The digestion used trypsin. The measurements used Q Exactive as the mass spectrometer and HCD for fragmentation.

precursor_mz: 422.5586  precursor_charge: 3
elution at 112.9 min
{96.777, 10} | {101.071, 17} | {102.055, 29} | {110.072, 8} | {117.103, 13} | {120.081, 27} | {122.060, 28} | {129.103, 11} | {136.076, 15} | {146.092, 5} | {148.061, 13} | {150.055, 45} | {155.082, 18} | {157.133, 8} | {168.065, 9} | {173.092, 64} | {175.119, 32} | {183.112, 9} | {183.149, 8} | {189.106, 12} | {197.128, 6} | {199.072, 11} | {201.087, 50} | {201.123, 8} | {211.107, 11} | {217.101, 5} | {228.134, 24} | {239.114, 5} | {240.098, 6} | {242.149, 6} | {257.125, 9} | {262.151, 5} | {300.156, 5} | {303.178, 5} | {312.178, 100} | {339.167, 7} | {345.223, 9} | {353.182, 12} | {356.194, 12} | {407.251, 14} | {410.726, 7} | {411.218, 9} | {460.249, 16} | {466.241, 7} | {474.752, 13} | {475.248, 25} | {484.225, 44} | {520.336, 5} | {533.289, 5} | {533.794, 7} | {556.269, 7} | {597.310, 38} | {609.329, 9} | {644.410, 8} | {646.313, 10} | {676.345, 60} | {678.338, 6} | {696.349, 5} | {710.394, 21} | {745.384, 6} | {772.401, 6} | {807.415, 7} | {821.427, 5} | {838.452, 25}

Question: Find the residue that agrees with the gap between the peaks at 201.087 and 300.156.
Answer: A gap of 99.069 fits valine (V), residue mass 99.068.

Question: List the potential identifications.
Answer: AEVQQLLGDHR (0.99)

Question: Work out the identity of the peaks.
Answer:
| m/z | ion |
|---|---|
| 101.07 | Q immonium |
| 102.06 | E immonium |
| 110.07 | H immonium |
| 173.09 | a2 |
| 175.12 | y1 |
| 201.09 | b2 |
| 228.13 | internal VQ |
| 242.15 | internal QL |
| 257.13 | internal QQ |
| 300.16 | b3 |
| 312.18 | y2 |
| 356.19 | internal VQQ |
| 410.73 | y7-H2O²⁺ |
| 411.22 | y7-NH3²⁺ |
| 474.75 | y8-H2O²⁺ |
| 475.25 | y8-NH3²⁺ |
| 484.23 | y4 |
| 533.29 | y9²⁺ |
| 533.79 | y9²⁺ M+1 |
| 556.27 | b5 |
| 597.31 | y5 |
| 710.39 | y6 |
| 821.43 | y7-NH3 |
| 838.45 | y7 |

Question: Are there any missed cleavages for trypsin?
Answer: No, none.

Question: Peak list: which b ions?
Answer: b2, b3 and b5.